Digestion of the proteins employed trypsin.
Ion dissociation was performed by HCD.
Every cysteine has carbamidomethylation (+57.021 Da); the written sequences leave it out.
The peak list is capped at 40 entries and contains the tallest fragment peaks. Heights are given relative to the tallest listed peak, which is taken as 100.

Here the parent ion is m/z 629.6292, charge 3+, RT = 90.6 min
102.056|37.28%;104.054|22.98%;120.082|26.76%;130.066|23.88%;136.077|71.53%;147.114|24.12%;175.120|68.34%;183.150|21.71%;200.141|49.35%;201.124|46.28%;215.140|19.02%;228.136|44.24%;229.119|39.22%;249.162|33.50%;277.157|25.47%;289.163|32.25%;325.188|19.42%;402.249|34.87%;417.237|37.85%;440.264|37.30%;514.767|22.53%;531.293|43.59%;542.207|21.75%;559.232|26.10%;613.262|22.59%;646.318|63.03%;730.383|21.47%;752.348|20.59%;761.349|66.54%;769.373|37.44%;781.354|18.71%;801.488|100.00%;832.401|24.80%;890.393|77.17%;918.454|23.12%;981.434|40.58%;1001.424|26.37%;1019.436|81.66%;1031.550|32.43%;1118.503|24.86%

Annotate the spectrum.
175.120 y1 +R
289.163 y2 +N
402.249 y3 +I
531.293 y4 +E
646.318 y5 +D
761.349 y6 +D
890.393 y7 +E
1019.436 y8 +E
1118.503 y9 +V
559.232 b6
769.373 b8 +PI
1001.424 y8-H2O
542.207 b6-NH3
752.348 b8-NH3
200.141 IN-CO internal
201.124 VE-CO internal
228.136 IN internal
229.119 VE internal
325.188 GGPI internal
102.056 immonium E
104.054 immonium M

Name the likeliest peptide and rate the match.
MNAQGGPIVEEDDEINR (secure, 99%)

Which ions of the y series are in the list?
y1, y2, y3, y4, y5, y6, y7, y8 and y9.

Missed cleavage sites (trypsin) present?
There are none.

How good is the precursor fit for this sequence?
Error +9.6 ppm vs. calculated m/z 629.6231.

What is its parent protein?
Homocysteine-responsive endoplasmic reticulum-resident ubiquitin-like domain member 1 protein (HERPUD1, Q15011), residues 246 to 262.